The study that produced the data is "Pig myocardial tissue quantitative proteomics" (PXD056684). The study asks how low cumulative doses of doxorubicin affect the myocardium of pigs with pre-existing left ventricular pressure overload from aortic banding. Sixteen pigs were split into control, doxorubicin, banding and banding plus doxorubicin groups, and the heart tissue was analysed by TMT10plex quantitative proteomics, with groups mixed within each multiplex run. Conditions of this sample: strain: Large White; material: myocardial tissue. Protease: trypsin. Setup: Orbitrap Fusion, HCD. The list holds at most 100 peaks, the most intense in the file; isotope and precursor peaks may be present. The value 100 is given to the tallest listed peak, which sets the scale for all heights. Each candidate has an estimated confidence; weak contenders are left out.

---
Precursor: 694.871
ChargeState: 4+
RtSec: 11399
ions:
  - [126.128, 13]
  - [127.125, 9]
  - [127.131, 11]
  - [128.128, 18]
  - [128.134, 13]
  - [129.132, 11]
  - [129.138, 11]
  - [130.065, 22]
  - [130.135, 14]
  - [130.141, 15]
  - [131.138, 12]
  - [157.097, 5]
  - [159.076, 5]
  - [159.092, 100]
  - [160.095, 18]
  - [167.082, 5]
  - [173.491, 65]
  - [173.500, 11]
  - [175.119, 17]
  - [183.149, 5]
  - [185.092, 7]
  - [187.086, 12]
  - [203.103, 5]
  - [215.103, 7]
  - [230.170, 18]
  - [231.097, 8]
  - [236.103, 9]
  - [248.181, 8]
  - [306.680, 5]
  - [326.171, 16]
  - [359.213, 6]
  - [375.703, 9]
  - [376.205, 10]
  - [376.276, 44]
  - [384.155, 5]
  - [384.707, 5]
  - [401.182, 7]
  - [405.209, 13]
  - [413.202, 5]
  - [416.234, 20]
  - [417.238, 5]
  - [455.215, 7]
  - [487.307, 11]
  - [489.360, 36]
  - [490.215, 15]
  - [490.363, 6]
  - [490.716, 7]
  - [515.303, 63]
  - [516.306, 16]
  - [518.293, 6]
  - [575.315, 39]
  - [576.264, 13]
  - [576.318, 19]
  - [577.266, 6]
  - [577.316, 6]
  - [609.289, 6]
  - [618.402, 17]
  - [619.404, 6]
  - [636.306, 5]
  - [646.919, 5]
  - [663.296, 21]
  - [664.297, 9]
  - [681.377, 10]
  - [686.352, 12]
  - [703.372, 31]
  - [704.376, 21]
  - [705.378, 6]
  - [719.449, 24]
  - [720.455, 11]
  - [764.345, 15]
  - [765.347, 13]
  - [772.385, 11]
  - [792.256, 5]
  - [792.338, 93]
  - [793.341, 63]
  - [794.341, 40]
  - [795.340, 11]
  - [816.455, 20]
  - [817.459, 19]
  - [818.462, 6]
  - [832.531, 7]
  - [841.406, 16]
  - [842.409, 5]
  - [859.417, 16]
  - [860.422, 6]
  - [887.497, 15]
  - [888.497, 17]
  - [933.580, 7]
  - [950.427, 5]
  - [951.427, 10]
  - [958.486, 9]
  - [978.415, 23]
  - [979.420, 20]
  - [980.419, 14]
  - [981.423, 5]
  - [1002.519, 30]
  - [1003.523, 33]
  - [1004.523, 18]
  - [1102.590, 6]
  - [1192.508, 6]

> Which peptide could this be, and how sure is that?
1. [+229.1629]-GEVPC[+57.0215]SVTTASPLDEATLTELK[+229.1629] - 0.99

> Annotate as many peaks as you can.
y1: 376.276
y2: 489.360
y3: 618.402
y4: 719.449
y5: 832.531
y6: 933.580
b2: 416.234
b3: 515.303
b5: 772.385
b6: 859.417
b7: 958.486
b6-H2O: 841.406
a3: 487.307
EVP internal: 326.171
SPLD internal: 413.202
PLDE internal: 455.215
intact tag: 230.170
reporter ion: 126.128
reporter ion: 127.125
reporter ion: 127.131
reporter ion: 128.128
reporter ion: 128.134
reporter ion: 129.132
reporter ion: 129.138
reporter ion: 130.135
reporter ion: 130.141
reporter ion: 131.138
b2 M+1: 417.238
y2 M+1: 490.363
b3 M+1: 516.306
y3 M+1: 619.404
y4 M+1: 720.455
b6-H2O M+1: 842.409
b6 M+1: 860.422
Probably co-isolated: [+229.1629]-EGC[+57.0215]SEWVDALQGLTER/3 at m/z 693.67, with y1 175.119, y3 405.209, y4 518.293, y5 575.315, b3 576.264, b4 663.296, y6 703.372, b5 792.338, y7 816.455, y8 887.497, b6 978.415, y9 1002.519, b8 1192.508